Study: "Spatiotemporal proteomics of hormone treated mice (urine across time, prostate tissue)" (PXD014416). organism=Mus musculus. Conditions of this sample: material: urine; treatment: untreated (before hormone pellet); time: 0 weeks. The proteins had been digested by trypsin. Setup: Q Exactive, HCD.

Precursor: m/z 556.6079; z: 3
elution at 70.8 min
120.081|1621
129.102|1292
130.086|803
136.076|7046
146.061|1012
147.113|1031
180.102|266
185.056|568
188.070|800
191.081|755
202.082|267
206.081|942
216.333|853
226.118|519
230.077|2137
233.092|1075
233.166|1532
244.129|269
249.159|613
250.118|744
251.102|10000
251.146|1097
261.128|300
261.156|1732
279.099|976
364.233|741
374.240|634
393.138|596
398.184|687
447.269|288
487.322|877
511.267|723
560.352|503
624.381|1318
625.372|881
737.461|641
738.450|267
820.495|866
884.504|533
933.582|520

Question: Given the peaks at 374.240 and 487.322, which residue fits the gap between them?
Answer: The gap comes to 113.082. The residue that fits is leucine or isoleucine (L/I), residue mass 113.084.

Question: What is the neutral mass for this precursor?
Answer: Applying (m/z − 1.00728) × 3 yields 1666.802 Da.

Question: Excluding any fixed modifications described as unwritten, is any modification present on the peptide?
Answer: Yes, report oxidation on M7.

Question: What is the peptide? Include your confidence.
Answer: DYDNYIM[Oxidation]IHLINK
Probability correct: 0.99
Competing matches: none close

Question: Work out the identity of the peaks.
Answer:
* 147.11 = y1
* 261.16 = y2
* 374.24 = y3
* 487.32 = y4
* 624.38 = y5
* 737.46 = y6
* 884.50 = y7
* 279.10 = b2
* 129.10 = y1-H2O
* 130.09 = y1-NH3
* 244.13 = y2-NH3
* 933.58 = y8-CH4SO
* 251.10 = a2
* 202.08 = int DN-CO
* 230.08 = int DN
* 261.13 = int IM[Oxidation]
* 364.23 = int IHL
* 393.14 = int YDN
* 398.18 = int M[Oxidation]IH
* 511.27 = int IM[Oxidation]IH
* 136.08 = immonium Y

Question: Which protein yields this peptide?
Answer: Major urinary protein 20 (Mup20, Q5FW60), residues 115 to 127; it is shared, with other genes numbering 1.